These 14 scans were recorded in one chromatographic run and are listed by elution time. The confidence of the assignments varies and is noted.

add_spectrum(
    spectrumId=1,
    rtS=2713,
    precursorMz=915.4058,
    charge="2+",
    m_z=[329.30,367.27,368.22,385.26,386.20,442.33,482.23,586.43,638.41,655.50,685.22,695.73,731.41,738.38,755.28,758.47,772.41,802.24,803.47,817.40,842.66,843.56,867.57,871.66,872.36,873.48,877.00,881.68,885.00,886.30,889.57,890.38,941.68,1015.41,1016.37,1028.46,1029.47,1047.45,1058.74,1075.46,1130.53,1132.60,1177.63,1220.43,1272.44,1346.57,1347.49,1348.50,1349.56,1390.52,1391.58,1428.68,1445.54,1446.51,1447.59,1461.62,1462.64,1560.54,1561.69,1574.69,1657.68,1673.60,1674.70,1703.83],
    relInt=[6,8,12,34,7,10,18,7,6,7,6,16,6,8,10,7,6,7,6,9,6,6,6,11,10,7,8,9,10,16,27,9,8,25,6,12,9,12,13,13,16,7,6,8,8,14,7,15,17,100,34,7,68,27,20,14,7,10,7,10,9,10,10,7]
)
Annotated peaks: 482.23 y4, 755.28 y7 +GSE, 1028.46 y9 +SW, 1346.57 y12 +GNF, 1445.54 y13 +V, 1560.54 y14 +D, 1673.60 y15 +L, 385.26 b3 +RLD, 655.50 b6 +VGN, 889.57 b8 +FS, 1075.46 b9 +W, 1132.60 b10 +G, 738.38 y7-NH3, 1272.44 y11-NH3, 1428.68 y13-NH3, 367.27 b3-H2O, 368.22 b3-NH3, 638.41 b6-NH3, 386.20 b3 isotope, 890.38 b8 isotope, 1029.47 y9 isotope, 1347.49 y12 isotope, 1446.51 y13 isotope, 1561.69 y14 isotope, 1674.70 y15 isotope
Candidate: RLDVGNFSWGSECCTR
Estimated confidence: high, 90%

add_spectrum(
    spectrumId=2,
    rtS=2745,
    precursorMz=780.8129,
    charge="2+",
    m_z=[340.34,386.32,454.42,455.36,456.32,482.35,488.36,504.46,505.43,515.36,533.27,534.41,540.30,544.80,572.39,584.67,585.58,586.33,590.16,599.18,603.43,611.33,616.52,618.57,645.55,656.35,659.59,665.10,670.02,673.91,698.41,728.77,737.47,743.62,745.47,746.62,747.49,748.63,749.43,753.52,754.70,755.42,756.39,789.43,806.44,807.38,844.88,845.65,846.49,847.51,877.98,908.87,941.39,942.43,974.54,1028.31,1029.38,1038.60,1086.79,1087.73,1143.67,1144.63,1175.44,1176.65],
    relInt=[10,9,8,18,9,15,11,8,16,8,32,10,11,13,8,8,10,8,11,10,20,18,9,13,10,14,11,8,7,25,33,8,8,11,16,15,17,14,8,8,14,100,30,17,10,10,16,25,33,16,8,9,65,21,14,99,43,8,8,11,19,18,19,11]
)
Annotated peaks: 482.35 y4, 611.33 y5 +E, 698.41 y6 +S, 755.42 y7 +G, 941.39 y8 +W, 1028.31 y9 +S, 1175.44 y10 +F, 645.55 y11++ +N, 673.91 y12++ +G, 386.32 b4, 533.27 b5 +F, 806.44 b7 +SW, 665.10 y12-H2O++, 515.36 b5-H2O, 603.43 b6-NH3, 789.43 b7-NH3, 846.49 b8-NH3, 534.41 b5 isotope, 756.39 y7 isotope, 847.51 b8-NH3 isotope, 942.43 y8 isotope, 1029.38 y9 isotope
Candidate: DVGNFSWGSECCTR
Estimated confidence: high, 90%

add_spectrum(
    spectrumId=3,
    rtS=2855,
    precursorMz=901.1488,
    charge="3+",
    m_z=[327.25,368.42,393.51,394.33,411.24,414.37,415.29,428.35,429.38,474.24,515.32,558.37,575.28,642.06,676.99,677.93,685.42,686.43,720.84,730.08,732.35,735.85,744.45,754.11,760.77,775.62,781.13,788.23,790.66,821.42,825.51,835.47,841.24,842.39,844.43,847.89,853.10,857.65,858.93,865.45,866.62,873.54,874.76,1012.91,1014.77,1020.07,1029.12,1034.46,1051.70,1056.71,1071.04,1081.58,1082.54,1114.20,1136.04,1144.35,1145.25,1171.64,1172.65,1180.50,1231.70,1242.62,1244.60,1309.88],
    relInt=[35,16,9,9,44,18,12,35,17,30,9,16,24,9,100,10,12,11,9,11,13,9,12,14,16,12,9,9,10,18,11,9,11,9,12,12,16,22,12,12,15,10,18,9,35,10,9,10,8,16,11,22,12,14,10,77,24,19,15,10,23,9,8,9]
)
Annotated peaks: 414.37 y4, 744.45 y7 +SKD, 857.65 y8 +I, 730.08 y15++, 575.28 b6, 1056.71 b10, 844.43 b17++, 1144.35 b23++, 1171.64 y12 or b11
Candidate: VVGGFDRVLLDAPCSGTGVISKDPAVK with an M+1 precursor
Estimated confidence: high, 90%

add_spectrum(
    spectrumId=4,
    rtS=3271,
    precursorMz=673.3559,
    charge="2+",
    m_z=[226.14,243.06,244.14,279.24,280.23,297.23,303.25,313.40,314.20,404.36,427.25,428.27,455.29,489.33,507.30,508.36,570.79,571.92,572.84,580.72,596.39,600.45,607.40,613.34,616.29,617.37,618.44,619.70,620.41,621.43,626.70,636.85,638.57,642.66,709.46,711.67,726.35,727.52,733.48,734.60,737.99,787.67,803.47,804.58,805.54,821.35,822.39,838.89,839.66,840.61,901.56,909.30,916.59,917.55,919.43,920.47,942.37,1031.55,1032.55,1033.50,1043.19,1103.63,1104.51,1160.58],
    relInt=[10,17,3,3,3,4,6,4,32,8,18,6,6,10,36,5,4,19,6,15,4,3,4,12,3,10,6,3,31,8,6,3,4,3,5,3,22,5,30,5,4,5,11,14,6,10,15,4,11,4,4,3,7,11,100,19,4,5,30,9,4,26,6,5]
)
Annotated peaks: 303.25 y3 +GAR, 404.36 y4 +T, 507.30 y5 +C, 620.41 y6 +L, 733.48 y7 +L, 919.43 y8 +W, 1032.55 y9 +I, 1103.63 y10 +A, 243.06 b2 +NQ, 314.20 b3 +A, 427.25 b4 +I, 613.34 b5 +W, 726.35 b6 +L, 839.66 b7 +L, 942.37 b8 +C, 489.33 y5-H2O, 901.56 y8-H2O, 226.14 b2-NH3, 297.23 b3-NH3, 596.39 b5-NH3, 709.46 b6-NH3, 822.39 b7-NH3, 428.27 b4 isotope, 508.36 y5 isotope, 621.43 y6 isotope, 727.52 b6 isotope, 734.60 y7 isotope, 840.61 b7 isotope, 920.47 y8 isotope, 1033.50 y9 isotope, 1104.51 y10 isotope
Candidate: NQAIWLLCTGAR
Estimated confidence: high, 90%

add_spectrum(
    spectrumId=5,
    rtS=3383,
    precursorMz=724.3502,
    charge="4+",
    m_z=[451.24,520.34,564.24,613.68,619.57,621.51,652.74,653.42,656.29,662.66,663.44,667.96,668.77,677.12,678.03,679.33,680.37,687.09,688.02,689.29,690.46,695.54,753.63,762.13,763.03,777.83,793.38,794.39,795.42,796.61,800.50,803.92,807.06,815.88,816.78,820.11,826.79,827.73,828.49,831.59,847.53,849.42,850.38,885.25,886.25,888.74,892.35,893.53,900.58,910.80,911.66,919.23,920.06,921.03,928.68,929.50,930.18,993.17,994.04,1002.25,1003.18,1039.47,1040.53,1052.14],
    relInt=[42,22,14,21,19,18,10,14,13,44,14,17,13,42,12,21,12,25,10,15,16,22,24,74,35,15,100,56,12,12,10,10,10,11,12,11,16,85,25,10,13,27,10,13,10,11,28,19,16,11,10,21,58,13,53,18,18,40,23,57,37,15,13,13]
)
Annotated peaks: 451.24 y3 +FER, 564.24 y4 +I, 793.38 y6 +ND, 892.35 y7 +V, 1039.47 y8 +F, 849.42 b8, 827.73 b16++, 928.68 b18++ +NS, 1002.25 b19++ +F, 993.17 b19-H2O++, 679.33 y5 or b6, 794.39 y6 isotope, 850.38 b8 isotope, 893.53 y7 isotope
Candidate: Q(+0.98)VHPDTGISSKAMGIMNSFVNDIFER
Estimated confidence: low, 60%
Competing matches: QVHPDTGISSKAMGIMN(+0.98)SFVNDIFER, very low, 15%; QVHPDTGISSKAMGIMNSFVN(+0.98)DIFER, very low, 5%; anything else, very low, 20%

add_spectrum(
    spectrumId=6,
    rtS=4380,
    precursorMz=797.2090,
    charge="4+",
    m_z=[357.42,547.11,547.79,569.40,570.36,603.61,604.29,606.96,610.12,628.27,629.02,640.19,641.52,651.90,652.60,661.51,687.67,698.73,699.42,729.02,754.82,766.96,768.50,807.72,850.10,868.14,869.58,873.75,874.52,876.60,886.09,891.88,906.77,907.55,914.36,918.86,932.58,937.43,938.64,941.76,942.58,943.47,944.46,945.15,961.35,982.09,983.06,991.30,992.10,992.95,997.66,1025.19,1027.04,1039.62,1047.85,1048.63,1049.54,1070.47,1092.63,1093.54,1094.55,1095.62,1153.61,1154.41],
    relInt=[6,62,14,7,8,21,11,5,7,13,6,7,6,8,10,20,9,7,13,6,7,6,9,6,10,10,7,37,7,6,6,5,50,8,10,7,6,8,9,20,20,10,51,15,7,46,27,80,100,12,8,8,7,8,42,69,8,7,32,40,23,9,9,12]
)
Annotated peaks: 357.42 y3 +LPK, 569.40 y5 +VL, 768.50 y7 +QA, 1092.63 y10 +PNI, 547.11 y10++, 1070.47 b9, 941.76 b18++, 991.30 b19++ +V, 1047.85 b20++ +L, 1153.61 b22++ +PN, 628.27 b18+++ or b11++
Candidate: N(+0.98)DEELNKLLGKVTIAQGGVLPNIQAVLLPK
Estimated confidence: low, 55%
Competing matches: NDEELN(+0.98)KLLGKVTIAQGGVLPNIQAVLLPK, very low, 30%; anything else, very low, 15%

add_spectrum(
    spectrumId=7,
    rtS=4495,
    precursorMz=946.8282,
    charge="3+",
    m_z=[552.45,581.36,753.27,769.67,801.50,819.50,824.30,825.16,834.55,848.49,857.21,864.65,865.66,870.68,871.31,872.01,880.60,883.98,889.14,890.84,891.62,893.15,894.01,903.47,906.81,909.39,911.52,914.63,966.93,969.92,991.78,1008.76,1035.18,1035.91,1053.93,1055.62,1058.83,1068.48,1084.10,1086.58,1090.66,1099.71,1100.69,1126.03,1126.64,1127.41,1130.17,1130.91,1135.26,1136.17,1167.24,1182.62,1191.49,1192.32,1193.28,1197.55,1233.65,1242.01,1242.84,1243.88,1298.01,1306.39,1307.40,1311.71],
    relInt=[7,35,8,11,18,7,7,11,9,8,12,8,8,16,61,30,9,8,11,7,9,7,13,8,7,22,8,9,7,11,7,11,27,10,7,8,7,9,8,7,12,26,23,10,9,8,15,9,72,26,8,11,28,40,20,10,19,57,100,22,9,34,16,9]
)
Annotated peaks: 581.36 y5, 1055.62 y10, 1126.64 y11 +A, 1197.55 y12 +A, 1311.71 y13 +N, 769.67 y15++ +LI, 891.62 y17++ +DE, 1035.18 y20++ +CLA, 1099.71 y21++ +E, 1135.26 y22++ +A, 1191.49 y23++ +I, 1242.01 y24++ +T, 1306.39 y25++ +K, 871.31 y25+++, 857.21 b16++, 552.45 b5-H2O
Candidate: NIKTIAECLADELINAAKGSSN[+0.9840]SYAIK
Estimated confidence: high, 85%
Competing matches: anything else, very low, 15%

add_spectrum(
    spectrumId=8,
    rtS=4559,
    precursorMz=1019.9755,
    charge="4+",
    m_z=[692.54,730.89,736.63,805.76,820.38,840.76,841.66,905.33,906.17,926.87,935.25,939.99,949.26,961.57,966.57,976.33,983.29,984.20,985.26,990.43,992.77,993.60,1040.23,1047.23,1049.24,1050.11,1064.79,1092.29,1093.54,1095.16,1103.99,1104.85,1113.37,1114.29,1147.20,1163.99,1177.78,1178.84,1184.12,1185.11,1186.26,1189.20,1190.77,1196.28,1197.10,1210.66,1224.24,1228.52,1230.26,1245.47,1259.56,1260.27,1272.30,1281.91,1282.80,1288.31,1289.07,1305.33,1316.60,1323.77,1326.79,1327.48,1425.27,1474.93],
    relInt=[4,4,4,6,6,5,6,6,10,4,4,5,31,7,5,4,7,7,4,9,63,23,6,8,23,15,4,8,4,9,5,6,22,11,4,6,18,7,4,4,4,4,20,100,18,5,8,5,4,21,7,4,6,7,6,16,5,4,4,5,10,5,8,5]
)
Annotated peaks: 906.17 y16++, 949.26 y17++ +S, 992.77 y18++ +S, 1113.37 y20++ +QL, 1425.27 y25++, 1474.93 y26++ +V, 1092.29 y29+++ +GHM, 1196.28 y32+++ +PLC, 1245.47 y33+++ +F, 1288.31 y34+++ +E, 1326.79 y35+++ +D, 1228.52 b11, 990.43 b17++
Candidate: VDEFPLCGHMVSDEYEQLSSEALEAARICAN[+0.9840]KYMVK
Estimated confidence: low, 45%
Competing matches: VDEFPLCGHMVSDEYEQLSSEALEAARICANKYMVK with an M+1 precursor, very low, 15%; VDEFPLCGHMVSDEYEQ[+0.9840]LSSEALEAARICANKYMVK, very low, 5%; anything else, very low, 35%

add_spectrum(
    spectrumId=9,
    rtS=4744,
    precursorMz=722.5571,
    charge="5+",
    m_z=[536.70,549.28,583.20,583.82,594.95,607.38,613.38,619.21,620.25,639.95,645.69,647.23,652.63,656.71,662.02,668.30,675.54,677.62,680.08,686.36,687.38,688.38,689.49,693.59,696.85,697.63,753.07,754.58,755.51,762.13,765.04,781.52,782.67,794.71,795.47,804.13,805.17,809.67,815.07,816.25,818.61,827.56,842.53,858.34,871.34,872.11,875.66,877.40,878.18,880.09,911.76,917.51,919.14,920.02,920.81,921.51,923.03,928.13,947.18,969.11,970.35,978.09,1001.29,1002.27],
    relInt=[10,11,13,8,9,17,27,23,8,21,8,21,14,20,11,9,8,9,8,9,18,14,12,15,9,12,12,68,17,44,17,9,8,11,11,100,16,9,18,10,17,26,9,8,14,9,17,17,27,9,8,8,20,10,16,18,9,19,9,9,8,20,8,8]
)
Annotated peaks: 549.28 y5, 754.58 y13++, 804.13 y14++ +V, 978.09 y17++ +NSF, 762.13 b15++, 827.56 b16++ +M, 928.13 b18++ +NS
Candidate: QVHPDTGISSKAMGIMNSFVNDIFERIASEASR with an M+1 precursor
Estimated confidence: moderate, 80%
Competing matches: anything else, very low, 20%

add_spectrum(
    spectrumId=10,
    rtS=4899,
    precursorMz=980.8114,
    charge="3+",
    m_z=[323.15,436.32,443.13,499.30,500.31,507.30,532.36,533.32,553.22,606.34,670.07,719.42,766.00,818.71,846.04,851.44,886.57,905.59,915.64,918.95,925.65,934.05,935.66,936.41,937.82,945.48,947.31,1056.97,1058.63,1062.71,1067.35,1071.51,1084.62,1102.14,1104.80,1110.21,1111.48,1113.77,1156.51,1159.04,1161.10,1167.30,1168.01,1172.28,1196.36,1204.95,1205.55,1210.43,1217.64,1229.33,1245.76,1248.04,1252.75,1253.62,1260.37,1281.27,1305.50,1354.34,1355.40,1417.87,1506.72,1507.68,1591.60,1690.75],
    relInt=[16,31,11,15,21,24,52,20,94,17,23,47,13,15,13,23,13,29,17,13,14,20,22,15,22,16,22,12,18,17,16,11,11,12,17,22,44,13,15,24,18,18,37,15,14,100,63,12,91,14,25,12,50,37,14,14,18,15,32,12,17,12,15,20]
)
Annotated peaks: 436.32 y4, 507.30 y5 +A, 606.34 y6 +V, 719.42 y7 +L, 1062.71 y10 +DEV, 905.59 y16++, 1156.51 y21++, 1204.95 y22++ +P, 532.36 b5, 1506.72 b14, 1111.48 b20++, 1168.01 b21++ +L, 1217.64 b22++ +V, 1355.40 b25++ +AGF, 1245.76 y23-H2O++, 1159.04 b21-H2O++, 818.71 b15++ or y8, 533.32 b5 isotope, 1507.68 b14 isotope
Candidate: ITAFVPNDGCLN[+0.9840]FIEENDEVLVAGFGR
Estimated confidence: low, 55%
Competing matches: ITAFVPN[+0.9840]DGCLNFIEENDEVLVAGFGR, very low, 15%; ITAFVPNDGCLNFIEEN[+0.9840]DEVLVAGFGR, very low, 5%; anything else, very low, 25%

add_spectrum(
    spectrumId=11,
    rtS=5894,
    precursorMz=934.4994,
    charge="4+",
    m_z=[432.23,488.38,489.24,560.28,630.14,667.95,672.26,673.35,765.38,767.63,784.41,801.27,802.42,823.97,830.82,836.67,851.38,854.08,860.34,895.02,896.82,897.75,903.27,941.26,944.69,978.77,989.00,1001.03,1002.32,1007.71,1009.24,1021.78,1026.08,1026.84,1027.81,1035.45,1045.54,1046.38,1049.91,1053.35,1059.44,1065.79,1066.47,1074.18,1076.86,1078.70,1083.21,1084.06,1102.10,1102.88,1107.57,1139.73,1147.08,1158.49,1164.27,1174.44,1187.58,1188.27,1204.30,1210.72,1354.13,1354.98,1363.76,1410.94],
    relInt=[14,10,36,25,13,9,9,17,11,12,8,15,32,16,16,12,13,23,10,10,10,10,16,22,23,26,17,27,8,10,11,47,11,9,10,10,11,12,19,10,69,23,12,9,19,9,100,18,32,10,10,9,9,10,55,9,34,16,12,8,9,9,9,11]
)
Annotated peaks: 432.23 y4, 489.24 y5 +G, 560.28 y6 +A, 673.35 y7 +L, 802.42 y8 +E, 1045.54 y20++, 488.38 b9++, 1046.38 b10 +A, 767.63 b15++, 823.97 b16++ +L, 895.02 b18++ +AA, 944.69 b19++ +V, 1065.79 b21++ +LE, 1147.08 b22++ +Y, 836.67 b24+++ +LT, 860.34 b25+++ +A, 1354.13 b26++ +E, 1410.94 b27++ +I, 978.77 b28+++ +L, 1021.78 b29+++ +E, 1059.44 b30+++ +L, 1083.21 b31+++ +A, 1164.27 b34+++ +GN(+0.98)A, 1187.58 b35+++ +A, 784.41 y8-H2O, 1210.72 y12-H2O, 1102.10 y21++ or b32+++
Candidate: KGNYAERVGAGAPVYLAAVLEYLTAEILELAGN(+0.98)AAR
Estimated confidence: high, 90%
Calculated monoisotopic mass: 3733.9679 Da | Precursor error: +0.2 ppm | Bond coverage: 19 of 35 | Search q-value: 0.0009

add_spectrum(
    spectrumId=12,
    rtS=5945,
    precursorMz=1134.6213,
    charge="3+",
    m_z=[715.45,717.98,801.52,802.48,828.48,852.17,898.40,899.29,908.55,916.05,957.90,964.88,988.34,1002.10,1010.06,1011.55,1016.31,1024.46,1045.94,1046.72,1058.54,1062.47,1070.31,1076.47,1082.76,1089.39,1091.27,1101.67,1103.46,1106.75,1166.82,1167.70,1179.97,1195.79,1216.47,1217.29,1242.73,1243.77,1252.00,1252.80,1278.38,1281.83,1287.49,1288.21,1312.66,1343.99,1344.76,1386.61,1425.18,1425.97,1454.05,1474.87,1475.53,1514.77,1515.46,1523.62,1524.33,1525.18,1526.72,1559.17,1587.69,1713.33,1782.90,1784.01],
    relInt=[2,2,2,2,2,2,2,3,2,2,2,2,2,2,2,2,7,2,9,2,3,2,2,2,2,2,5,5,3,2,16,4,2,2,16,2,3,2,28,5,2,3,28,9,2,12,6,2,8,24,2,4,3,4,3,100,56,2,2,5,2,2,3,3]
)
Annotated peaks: 802.48 y7, 1045.94 y19++, 1166.82 y21++ +LE, 1216.47 y22++ +V, 1252.00 y23++ +A, 1287.49 y24++ +A, 1343.99 y25++ +L, 1425.18 y26++ +Y, 1523.62 y28++ +PV, 1559.17 y29++ +A, 828.48 b9
Candidate: VGAGAPVYLAAVLEYLTAEILELAGNAARDNKK with an M+1 precursor
Estimated confidence: moderate, 75%
Competing matches: anything else, very low, 25%

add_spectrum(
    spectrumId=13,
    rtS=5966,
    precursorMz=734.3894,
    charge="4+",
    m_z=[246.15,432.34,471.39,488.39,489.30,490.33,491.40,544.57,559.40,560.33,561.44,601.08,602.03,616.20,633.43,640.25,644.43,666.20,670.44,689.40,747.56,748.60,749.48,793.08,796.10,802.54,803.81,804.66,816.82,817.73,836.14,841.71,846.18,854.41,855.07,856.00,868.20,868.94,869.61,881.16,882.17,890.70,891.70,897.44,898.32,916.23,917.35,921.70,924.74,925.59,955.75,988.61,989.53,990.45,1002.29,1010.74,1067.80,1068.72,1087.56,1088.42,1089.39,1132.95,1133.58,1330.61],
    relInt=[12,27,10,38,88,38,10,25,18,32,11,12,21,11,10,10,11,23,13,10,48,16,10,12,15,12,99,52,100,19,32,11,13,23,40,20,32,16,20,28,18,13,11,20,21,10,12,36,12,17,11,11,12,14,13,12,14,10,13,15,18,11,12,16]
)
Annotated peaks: 246.15 y2 +AR, 432.34 y4 +N(+0.98)A, 489.30 y5 +G, 560.33 y6 +A, 802.54 y8 +EL, 868.20 y16++, 924.74 y17++ +L, 917.35 b10, 988.61 b11 +A, 1087.56 b12 +V, 854.41 b17++, 1010.74 b20++ +AEI, 803.81 y15++ or b16++, 490.33 y5 isotope, 561.44 y6 isotope
Candidate: VGAGAPVYMAAVLEYLTAEILELAGN(+0.98)AAR
Estimated confidence: low, 40%
Competing matches: anything else, low, 60%

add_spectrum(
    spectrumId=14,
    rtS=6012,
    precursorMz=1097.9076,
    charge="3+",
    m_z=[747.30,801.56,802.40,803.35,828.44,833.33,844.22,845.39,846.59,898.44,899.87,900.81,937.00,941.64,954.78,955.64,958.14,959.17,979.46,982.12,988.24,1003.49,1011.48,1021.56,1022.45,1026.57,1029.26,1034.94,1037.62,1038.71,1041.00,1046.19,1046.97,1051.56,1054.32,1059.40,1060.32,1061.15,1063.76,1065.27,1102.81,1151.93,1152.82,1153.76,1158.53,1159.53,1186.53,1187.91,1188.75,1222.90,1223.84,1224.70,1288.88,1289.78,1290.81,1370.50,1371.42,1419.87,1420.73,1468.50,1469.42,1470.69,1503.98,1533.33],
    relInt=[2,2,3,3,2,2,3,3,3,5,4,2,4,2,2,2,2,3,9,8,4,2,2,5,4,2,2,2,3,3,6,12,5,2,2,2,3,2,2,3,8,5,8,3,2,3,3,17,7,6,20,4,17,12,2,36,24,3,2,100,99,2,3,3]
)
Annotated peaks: 845.39 y8, 1158.53 y11 +ELA, 1046.19 y19++, 1102.81 y20++ +L, 1187.91 y22++ +AV, 1288.88 y24++ +MA, 1370.50 y25++ +Y, 1419.87 y26++ +V, 1468.50 y27++ +P, 979.46 y27+++, 1503.98 y28++ +A, 1223.84 b24++, 898.44 y9-H2O
Candidate: VGAGAPVYMAAVLEYLTAEILELAGNAARDNK with an M+1 precursor
Estimated confidence: high, 90%
Calculated monoisotopic mass: 3289.7017 Da | Bond coverage: 10 of 31

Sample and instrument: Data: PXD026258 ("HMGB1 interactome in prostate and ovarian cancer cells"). Derived from Homo sapiens. The sample: material: cancer cells. The digestion used trypsin. Spectra were acquired by CID fragmentation; the instrument was LTQ Orbitrap Velos. MS2 resolution: low (0.5 m/z tolerance).